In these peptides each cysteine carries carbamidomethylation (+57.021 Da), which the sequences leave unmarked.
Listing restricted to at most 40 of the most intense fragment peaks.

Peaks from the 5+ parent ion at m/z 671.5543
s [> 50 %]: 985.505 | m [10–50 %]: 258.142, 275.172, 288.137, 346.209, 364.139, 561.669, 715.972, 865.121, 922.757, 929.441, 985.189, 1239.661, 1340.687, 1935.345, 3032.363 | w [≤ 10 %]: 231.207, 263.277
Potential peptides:
#1 VGMIPIARPLVHTLFESMDREEILEMAQK, 60%
Matched peaks: 275.172 y2; 346.209 y3; 985.189 y25(3+); 288.137 b3; 258.142 y2-NH3

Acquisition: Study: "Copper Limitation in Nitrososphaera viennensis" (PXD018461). The biological source of the sample is Nitrososphaera viennensis EN76. Sample conditions: strain: EN76; material: cells; treatment: copper limitation (TETA chelator); time: 13 days; extract: TRIzol protein extract. Protein cleavage by trypsin. Analysis was carried out on Q Exactive Plus. These are deconvoluted peaks, so an ion of higher charge, the precursor included, can appear at its 1+ m/z.